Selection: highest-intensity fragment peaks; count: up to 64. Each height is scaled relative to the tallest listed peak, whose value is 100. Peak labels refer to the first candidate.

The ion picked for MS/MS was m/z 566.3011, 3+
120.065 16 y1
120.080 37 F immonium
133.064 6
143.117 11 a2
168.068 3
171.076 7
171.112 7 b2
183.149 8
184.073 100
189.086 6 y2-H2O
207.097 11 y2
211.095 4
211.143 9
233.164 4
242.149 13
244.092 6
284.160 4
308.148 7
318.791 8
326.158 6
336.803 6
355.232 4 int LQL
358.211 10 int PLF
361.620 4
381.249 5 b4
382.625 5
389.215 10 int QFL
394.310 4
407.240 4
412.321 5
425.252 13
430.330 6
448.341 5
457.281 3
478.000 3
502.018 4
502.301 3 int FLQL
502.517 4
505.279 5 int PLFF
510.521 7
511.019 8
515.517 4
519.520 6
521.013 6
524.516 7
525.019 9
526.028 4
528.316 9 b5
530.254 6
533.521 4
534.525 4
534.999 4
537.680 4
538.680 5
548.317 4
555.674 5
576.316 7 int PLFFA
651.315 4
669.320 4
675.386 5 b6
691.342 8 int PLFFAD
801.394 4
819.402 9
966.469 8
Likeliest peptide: VAPLFFADQFLQLST - high
Modifications: none
Monoisotopic mass: 1695.8872 Da
Precursor error: -3.4 ppm
Share of listed intensity explained: 30%
Cleavages seen: 6 of 14
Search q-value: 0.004
From protein: Lysosomal alpha-glucosidase (GAA, P10253)
Protein's organism: Homo sapiens
Residues the ladder does not order: V1-A2, P3-L4, A7-L13

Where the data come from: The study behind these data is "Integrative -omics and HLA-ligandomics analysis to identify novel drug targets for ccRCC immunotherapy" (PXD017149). Sample organism: Homo sapiens. Prep note: protease digestion skipped. Acquired on LTQ Orbitrap with HCD.